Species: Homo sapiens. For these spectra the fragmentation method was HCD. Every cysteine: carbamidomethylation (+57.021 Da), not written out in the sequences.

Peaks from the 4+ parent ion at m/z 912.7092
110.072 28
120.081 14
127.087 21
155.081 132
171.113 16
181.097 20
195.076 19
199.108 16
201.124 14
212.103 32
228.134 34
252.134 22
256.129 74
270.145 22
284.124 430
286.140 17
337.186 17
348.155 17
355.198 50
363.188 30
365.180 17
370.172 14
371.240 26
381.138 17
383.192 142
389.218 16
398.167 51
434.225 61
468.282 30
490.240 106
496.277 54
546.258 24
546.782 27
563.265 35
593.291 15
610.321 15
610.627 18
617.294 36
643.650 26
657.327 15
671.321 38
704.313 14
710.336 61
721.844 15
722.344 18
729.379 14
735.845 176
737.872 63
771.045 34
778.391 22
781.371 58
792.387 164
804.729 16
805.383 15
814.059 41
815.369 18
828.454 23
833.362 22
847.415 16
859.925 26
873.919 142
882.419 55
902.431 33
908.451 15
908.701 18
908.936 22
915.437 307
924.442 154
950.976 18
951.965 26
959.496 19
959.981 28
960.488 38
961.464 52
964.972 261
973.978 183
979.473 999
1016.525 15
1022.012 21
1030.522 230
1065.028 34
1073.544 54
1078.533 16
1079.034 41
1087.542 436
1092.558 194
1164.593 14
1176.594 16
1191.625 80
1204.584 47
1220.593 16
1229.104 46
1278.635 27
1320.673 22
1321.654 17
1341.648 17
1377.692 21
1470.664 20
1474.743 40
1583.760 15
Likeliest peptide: TIRPSSSVMNMHEIYTVLNPGEVLPTAFEASEK (very high)
Theoretical neutral mass: 3646.8011 Da; Bond coverage: 24 of 32; Protein's organism: Homo sapiens; Observed mass: 3646.808 Da; Residues whose order the peaks leave open: T1-R3, P4-V8, S31-K33
Fragment ions: {"imm H": 110.072, "imm F": 120.081, "internal PG-CO": 127.087, "internal PG": 155.081, "internal PT-CO": 171.113, "internal PT-H2O": 181.097, "internal PT": 199.108, "internal TV": 201.124, "internal NP": 212.103, "internal LN": 228.134, "internal PTA-H2O": 252.134, "internal PTA": 270.145, "internal PGE": 284.124, "internal GEV": 286.140, "internal AFE": 348.155, "y3": 363.188, "b3": 371.240, "internal PGEV": 383.192, "internal NPGE": 398.167, "y4": 434.225, "y9(2+)": 490.240, "internal PGEVL": 496.277, "internal PTAFE": 546.258, "y10(2+)": 546.782, "y5": 563.265, "internal PTAFEA": 617.294, "b12(2+)": 671.321, "y6": 710.336, "b13(2+)": 735.845, "y14(2+)": 737.872, "y7": 781.371, "b14(2+)": 792.387, "b8": 828.454, "b15(2+)": 873.919, "y8": 882.419, "precursor-NH3(4+)": 908.451, "precursor-NH3(4+) isotope": 908.701, "b16-H2O(2+)": 915.437, "b16(2+)": 924.442, "b9": 959.496, "y9-H2O": 961.464, "b17-H2O(2+)": 964.972, "b17(2+)": 973.978, "y9": 979.473, "b18-NH3(2+)": 1022.012, "b18(2+)": 1030.522, "b10": 1073.544, "b19-H2O(2+)": 1078.533, "b19-NH3(2+)": 1079.034, "b19(2+)": 1087.542, "y10": 1092.558, "b21(2+)": 1164.593, "a11": 1176.594, "y11": 1191.625, "b11": 1204.584, "b22-NH3(2+)": 1220.593, "b22(2+)": 1229.104, "b23(2+)": 1278.635, "y12": 1320.673, "b12": 1341.648, "y13": 1377.692, "y14": 1474.743, "b14": 1583.760}